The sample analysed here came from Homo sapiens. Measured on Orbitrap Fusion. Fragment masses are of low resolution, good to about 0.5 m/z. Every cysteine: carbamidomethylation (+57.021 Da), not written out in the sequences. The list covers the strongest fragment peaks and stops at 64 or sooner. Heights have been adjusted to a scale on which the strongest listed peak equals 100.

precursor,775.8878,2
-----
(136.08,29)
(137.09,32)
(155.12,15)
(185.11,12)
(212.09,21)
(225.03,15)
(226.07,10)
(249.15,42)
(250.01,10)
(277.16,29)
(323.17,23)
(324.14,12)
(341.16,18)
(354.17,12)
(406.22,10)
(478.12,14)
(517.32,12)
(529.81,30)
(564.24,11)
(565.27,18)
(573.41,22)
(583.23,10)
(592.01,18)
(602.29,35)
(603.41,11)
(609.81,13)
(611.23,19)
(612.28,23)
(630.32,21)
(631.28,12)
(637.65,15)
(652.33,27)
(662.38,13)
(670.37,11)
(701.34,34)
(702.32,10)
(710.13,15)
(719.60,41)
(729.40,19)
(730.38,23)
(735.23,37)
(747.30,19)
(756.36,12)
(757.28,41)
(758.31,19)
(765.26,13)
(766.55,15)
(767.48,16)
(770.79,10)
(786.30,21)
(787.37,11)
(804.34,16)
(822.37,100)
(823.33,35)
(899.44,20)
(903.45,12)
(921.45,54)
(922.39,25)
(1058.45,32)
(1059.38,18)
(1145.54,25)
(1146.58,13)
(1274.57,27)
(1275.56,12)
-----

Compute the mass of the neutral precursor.
Evaluating 2 × (m/z − 1.00728) gives 1549.761 Da.

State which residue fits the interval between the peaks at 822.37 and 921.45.
The difference is 99.08, which corresponds to valine (V), residue mass 99.07.

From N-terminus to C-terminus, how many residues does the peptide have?
A total of 14 residues.

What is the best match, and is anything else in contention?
{"IYESHVGISSHEGK(+8)": 0.99}

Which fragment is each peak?
155.12 → y1
212.09 → y2
341.16 → y3
478.12 → y4
565.27 → y5
652.33 → y6
765.26 → y7
822.37 → y8
921.45 → y9
1058.45 → y10
529.81 → y10 2+
1145.54 → y11
573.41 → y11 2+
1274.57 → y12
719.60 → y13 2+
277.16 → b2
406.22 → b3
630.32 → b5
729.40 → b6
786.30 → b7
899.44 → b8
137.09 → y1-H2O
323.17 → y3-H2O
804.34 → y8-H2O
903.45 → y9-H2O
612.28 → b5-H2O
249.15 → a2
602.29 → a5
701.34 → a6
136.08 → immonium Y
787.37 → b7 M+1
823.33 → y8 M+1
922.39 → y9 M+1
1059.38 → y10 M+1
1146.58 → y11 M+1
1275.56 → y12 M+1

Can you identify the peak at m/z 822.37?
What appears at m/z 822.37 is y8, namely the last 8 residues (GISSHEGK), charge 1+.